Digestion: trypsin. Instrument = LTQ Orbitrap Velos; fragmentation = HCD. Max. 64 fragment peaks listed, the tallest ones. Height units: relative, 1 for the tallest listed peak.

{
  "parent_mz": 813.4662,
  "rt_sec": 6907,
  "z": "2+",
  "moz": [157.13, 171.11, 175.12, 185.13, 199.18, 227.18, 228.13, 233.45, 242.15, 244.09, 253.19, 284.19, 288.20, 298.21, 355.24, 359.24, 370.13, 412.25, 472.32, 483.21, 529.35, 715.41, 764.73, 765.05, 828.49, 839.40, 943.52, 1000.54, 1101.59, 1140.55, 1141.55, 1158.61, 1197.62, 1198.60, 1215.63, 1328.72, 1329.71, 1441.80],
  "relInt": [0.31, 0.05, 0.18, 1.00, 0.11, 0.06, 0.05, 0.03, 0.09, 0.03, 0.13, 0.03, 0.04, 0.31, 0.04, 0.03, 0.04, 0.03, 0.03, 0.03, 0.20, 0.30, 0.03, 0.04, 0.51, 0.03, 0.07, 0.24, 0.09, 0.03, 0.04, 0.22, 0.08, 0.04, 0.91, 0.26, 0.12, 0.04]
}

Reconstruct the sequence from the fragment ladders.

Precursor: m/z 813.4662; charge: 2+; neutral mass: 1624.918 Da.

Reading the y ions from the C-terminus, with water plus a proton (19.018) as the start:
y1 175.12: +156.10 = R
y2 288.20: +113.08 = L/I
y3 359.24: +71.04 = A
y4 472.32: +113.08 = L/I
y5 529.35: +57.03 = G
y ion 715.41: +186.06 = perhaps W, or A + D, or E + G (order unknown)
y ion 828.49: +113.08 = L/I
y ion 943.52: +115.03 = D
y ion 1000.54: +57.02 = G
y ion 1101.59: +101.05 = T
y ion 1158.61: +57.02 = G
y ion 1215.63: +57.02 = G
y ion 1328.72: +113.09 = L/I
y ion 1441.80: +113.08 = L/I
From the last y ion to the whole peptide (MH+): 184.13 = perhaps A + L/I (order unknown)

b series from the N-terminal end, starting value H+ (1.007):
b2 185.13: +184.12 = perhaps A + L/I (order unknown)
b3 298.21: +113.08 = L/I

The steps fix {184.12}LLGGTGDL{186.06}GLALR, where a mass stands for residues that they leave open. I and L are not distinguished.

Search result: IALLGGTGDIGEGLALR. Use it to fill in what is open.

IA accounts for the 184.12 gap (calc. 184.121).
GE accounts for the 186.06 gap (calc. 186.064).
Whole peptide: calculated 1624.915 Da, measured 1624.918.

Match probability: 0.99
Peak annotations: y1 at 175.12; y2 at 288.20; y3 at 359.24; y4 at 472.32; y5 at 529.35; y7 at 715.41; y8 at 828.49; y9 at 943.52; y10 at 1000.54; y11 at 1101.59; y12 at 1158.61; y13 at 1215.63; y14 at 1328.72; y15 at 1441.80; b2 at 185.13; b3 at 298.21; y13-H2O at 1197.62; y13-NH3 at 1198.60; a2 at 157.13; int. LG at 171.11; int. LL-CO at 199.18; int. LL at 227.18; int. LGG at 228.13; int. GLA at 242.15; int. GEG at 244.09; int. ALLG at 355.24